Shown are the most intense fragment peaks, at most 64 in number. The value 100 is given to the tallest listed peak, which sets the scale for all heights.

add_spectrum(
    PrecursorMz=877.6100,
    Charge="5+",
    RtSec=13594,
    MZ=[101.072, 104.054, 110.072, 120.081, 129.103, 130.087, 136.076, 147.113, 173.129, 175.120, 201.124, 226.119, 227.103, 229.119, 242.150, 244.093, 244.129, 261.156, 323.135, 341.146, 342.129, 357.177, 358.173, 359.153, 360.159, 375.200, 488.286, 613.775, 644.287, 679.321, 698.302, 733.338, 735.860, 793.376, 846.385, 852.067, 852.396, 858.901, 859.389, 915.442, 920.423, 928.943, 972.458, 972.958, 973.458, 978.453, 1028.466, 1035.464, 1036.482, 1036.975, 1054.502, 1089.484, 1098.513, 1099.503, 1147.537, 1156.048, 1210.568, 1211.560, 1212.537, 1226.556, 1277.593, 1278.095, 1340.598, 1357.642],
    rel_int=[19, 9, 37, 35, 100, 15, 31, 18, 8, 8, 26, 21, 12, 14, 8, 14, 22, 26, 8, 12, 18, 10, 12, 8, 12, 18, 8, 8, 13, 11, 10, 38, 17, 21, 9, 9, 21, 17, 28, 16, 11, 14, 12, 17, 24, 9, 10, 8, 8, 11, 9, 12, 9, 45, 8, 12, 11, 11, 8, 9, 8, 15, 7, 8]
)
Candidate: KDDLGDTNLHDYLREAPEDIQDLMDIFGDRYC[Carbamidomethyl]ALNNK with an M+1 precursor
Confidence: likely
Other possibilities: KDDLGDTNLHDYLREAPEDIQ[Deamidated]DLMDIFGDRYC[Carbamidomethyl]ALNNK [unlikely]
Ion assignments (first sequence):
y1	147.113
y2	261.156
y3	375.200
y4	488.286
y10	1210.568
y11	1357.642
y11^2	679.321
y12^2	735.860
y13^2	793.376
y14^2	858.901
y15^2	915.442
y16^2	972.958
y17^2	1036.975
b2	244.129
b3	359.153
b6	644.287
b8	859.389
b9	972.458
b16^2	928.943
b19^2	1099.503
b19^3	733.338
b20^2	1156.048
b22^2	1277.593
b22^3	852.067
y1-18	129.103
y1-17	130.087
y3-17	358.173
y11-17	1340.598
y17-17^2	1028.466
b2-18	226.119
b2-17	227.103
b3-18	341.146
b3-17	342.129
b16-17^2	920.423
b20-17^2	1147.537
b21-17^2	1211.560
internal DL-28	201.124
internal DL	229.119
internal IQ	242.150
internal QD	244.093
internal DIQ	357.177
internal DLM	360.159
internal PEDIQD	698.302
immonium Q	101.072
immonium M	104.054
immonium H	110.072
immonium F	120.081
immonium Y	136.076
b22^3 13C	852.396
y16^2 13C	973.458
b22^2 13C	1278.095

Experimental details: The sample under study is from Homo sapiens. Conditions of this sample: material: peripheral blood mononuclear cells; treatment: untreated control; extract: cytoplasmic proteins; method: LC-MS/MS, Q Exactive. The protease here was trypsin. MS2 fragmentation method: HCD.